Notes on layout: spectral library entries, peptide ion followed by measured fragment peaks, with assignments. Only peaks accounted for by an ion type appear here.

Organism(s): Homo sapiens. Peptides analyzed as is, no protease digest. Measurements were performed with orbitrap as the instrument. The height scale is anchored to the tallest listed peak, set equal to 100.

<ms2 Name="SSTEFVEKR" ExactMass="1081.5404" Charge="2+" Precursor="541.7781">
<mz_array>84.044 102.056 120.081 147.077 157.061 161.092 171.077 175.072 175.120 189.087 203.103 213.087 231.097 258.109 276.118 286.185 300.119 303.214 318.131 378.166 387.151 405.163 432.257 489.255 531.326 661.362 678.394 807.435 890.473 908.483 995.519 1082.547</mz_array>
<intensity_array>4.9 5.9 7.9 18.0 2.1 1.1 3.0 12.6 18.1 1.9 7.5 8.0 11.7 18.5 2.9 1.1 2.4 28.2 2.3 3.5 8.6 3.6 18.8 2.4 33.1 1.2 100.0 64.3 26.5 79.2 21.9 65.1</intensity_array>
<ann>"imm. E-H2O" "imm. E" "imm. F" "a2" "b2-H2O" "internal ST-CO" "internal ST-H2O" "b2" "y1" "internal ST" "internal TE-CO" "internal TE-H2O" "internal TE" "b3-H2O" "b3" "y2-NH3" "internal STE-H2O" "y2" "internal STE" "internal TEF" "b4-H2O" "b4" "y3" "y8-H2O^2+" "y4" "y5-NH3" "y5" "y6" "y7-H2O" "y7" "y8" "p"</ann>
</ms2>
Probability: 0.99

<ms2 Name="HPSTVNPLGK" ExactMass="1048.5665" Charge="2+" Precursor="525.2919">
<mz_array>74.061 84.082 86.097 110.072 129.103 130.087 147.113 157.097 171.077 183.150 185.092 186.124 187.109 189.087 204.135 211.144 235.119 414.272 423.197 448.254 499.252 522.269 528.316 618.300 636.311 715.353 728.429 797.455 815.464 828.437 846.448 885.459 903.469 912.516</mz_array>
<intensity_array>6.0 10.8 12.0 88.8 16.1 8.4 11.8 9.1 3.6 15.9 10.5 7.1 3.8 4.9 35.9 7.5 63.3 29.7 3.2 13.6 12.9 5.4 11.0 38.2 63.7 7.0 16.8 9.8 37.7 10.4 6.5 4.5 6.7 100.0</intensity_array>
<ann>"imm. T" "imm. K-NH3" "imm. L/I" "imm. H" "y1-H2O" "y1-NH3" "y1" "internal PS-CO" "internal ST-H2O" "internal PL-CO" "internal PS" "y2-H2O" "y2-NH3" "internal ST" "y2" "internal PL" "b2" "y4" "b4" "y9-NH3^2+" "internal PSTVN" "b5" "y5" "b6-H2O" "b6" "b7-H2O" "y7" "y8-H2O" "y8" "b8-H2O" "b8" "b9-H2O" "b9" "y9"</ann>
</ms2>
Probability: 0.99

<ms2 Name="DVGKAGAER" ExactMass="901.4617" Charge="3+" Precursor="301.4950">
<mz_array>84.045 84.082 88.040 112.088 175.119 187.108 215.103 286.151 304.164 316.181 336.180 375.200 432.221 486.232 503.259 688.370</mz_array>
<intensity_array>15.6 21.6 14.2 3.0 20.7 100.0 4.9 2.3 5.5 7.0 1.8 4.1 32.5 1.5 94.0 37.1</intensity_array>
<ann>"imm. E-H2O" "imm. K-NH3" "a1" "imm. R-NH3" "y1" "a2" "b2" "y2-H2O" "y2" "y6^2+" "y7-NH3^2+" "y3" "y4" "y5-NH3" "y5" "y7"</ann>
</ms2>
Probability: 0.99

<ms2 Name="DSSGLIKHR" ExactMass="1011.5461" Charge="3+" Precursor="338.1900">
<mz_array>84.081 86.097 88.040 110.072 112.087 158.092 175.072 175.119 203.066 258.146 277.182 312.178 333.726 440.273 449.269 553.358 666.438 723.459 810.495</mz_array>
<intensity_array>8.0 100.0 32.8 12.1 2.0 2.1 29.0 35.3 6.7 8.7 12.2 22.3 3.4 36.7 8.6 26.0 2.0 38.3 47.9</intensity_array>
<ann>"imm. K-NH3" "imm. L/I" "a1" "imm. H" "imm. R-NH3" "y1-NH3" "a2" "y1" "b2" "internal SGL" "y4^2+" "y2" "y5^2+" "y3" "y8^2+" "y4" "y5" "y6" "y7"</ann>
</ms2>
Probability: 0.99

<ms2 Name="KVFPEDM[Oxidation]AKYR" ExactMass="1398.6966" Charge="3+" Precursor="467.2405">
<mz_array>101.108 102.056 120.081 175.120 210.160 211.145 217.133 219.150 228.171 245.128 247.144 338.184 342.131 342.678 357.228 375.239 455.708 537.317 620.353 684.350 716.367 735.378 799.381 864.419 928.418 961.478 1007.458 1025.474 1108.542 1172.540</mz_array>
<intensity_array>2.2 1.5 13.0 11.0 2.4 3.1 2.6 9.1 1.5 2.2 1.9 4.6 3.5 2.4 1.8 2.0 2.5 5.9 7.5 2.6 1.8 10.3 8.8 7.9 11.9 56.8 3.5 100.0 26.6 34.9</intensity_array>
<ann>"a1" "imm. E" "imm. F" "y1" "b2-H2O" "b2-NH3" "internal FP-CO" "internal VF-CO" "b2" "internal FP" "internal VF" "y2" "internal PED" "y5^2+" "b3-H2O" "b3" "y7-H2O^2+" "y4" "y5-CH4SO" "y5" "b6" "y6-CH4SO" "y6" "y7-CH4SO" "y7" "y8-CH4SO" "y8-H2O" "y8" "y9-CH4SO" "y9"</ann>
</ms2>
Probability: 0.99